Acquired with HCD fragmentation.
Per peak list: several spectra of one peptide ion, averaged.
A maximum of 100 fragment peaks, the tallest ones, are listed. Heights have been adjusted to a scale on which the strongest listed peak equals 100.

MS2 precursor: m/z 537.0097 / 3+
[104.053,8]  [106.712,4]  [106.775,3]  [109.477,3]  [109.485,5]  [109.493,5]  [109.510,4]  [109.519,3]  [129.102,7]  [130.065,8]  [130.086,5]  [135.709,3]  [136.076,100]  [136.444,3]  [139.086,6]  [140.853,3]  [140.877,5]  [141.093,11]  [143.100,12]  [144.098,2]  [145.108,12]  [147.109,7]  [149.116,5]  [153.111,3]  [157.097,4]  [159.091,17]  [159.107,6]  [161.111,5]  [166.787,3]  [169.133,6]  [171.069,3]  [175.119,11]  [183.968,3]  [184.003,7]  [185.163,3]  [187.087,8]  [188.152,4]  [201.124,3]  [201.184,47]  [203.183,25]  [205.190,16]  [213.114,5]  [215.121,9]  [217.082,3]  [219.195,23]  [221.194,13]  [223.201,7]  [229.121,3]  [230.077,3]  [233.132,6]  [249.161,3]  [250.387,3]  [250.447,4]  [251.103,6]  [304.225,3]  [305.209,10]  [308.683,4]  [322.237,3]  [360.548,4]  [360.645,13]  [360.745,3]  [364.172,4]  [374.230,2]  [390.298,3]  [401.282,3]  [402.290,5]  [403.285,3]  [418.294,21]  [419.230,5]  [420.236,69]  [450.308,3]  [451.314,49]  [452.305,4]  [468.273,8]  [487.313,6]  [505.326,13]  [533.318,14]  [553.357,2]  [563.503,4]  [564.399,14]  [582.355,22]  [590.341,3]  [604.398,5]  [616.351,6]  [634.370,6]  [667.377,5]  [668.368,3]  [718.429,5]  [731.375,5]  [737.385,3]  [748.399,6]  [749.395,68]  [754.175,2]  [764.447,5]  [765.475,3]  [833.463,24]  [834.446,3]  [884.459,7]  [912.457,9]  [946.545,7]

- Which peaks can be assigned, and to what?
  {"y_1 +K(itraq8)": 451.314, "y_2 +I": 564.399, "b_1 +(itraq8)-I": 418.294, "b_2 +S": 505.326, "b_3 +V": 604.398, "b_5 +ND": 833.463, "b_6 +L": 946.545, "b_2-H2O": 487.313, "a_1": 390.298, "cleaved tag": 305.209}

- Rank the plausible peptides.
  (itraq8)-ISVNDLVIK(itraq8), almost certain, 99%

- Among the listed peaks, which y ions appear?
  y1 and y2.